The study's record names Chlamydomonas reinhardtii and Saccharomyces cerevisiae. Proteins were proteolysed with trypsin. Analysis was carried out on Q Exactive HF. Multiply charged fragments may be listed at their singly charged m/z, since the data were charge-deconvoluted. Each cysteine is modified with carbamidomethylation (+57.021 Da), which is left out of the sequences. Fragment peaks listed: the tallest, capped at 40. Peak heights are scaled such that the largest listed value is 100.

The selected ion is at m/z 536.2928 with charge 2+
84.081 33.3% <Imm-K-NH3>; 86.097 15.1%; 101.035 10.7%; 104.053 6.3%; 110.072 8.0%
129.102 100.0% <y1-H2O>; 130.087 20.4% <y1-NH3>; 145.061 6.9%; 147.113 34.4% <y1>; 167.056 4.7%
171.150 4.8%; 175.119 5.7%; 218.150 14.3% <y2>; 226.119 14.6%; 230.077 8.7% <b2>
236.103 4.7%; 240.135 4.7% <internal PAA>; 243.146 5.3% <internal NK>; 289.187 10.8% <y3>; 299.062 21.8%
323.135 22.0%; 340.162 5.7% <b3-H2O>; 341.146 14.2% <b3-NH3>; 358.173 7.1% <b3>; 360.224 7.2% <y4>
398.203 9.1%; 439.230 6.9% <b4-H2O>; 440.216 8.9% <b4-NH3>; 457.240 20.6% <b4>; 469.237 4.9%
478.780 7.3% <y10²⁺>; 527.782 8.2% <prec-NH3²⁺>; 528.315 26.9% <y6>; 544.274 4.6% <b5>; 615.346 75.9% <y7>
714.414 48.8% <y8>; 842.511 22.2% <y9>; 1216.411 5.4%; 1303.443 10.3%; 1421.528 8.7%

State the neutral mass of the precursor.
1070.571 Da, found by subtracting 1.00728 from the m/z and multiplying the difference by 2.

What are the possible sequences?
DNKVSPAAAAK
ID confidence: secure, 99%
Competing matches: -

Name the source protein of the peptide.
Small ribosomal subunit protein eS26B (RPS26B, P39939, Saccharomyces cerevisiae), residues 106 to 116.

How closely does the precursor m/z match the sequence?
The m/z calculates to 536.2933, so the error is -0.9 ppm.

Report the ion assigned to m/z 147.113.
At m/z 147.113 the ion is y1, which denotes the last residue (K), charge 1+.

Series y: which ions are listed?
y1, y2, y3, y4, y6, y7, y8, y9 and y10.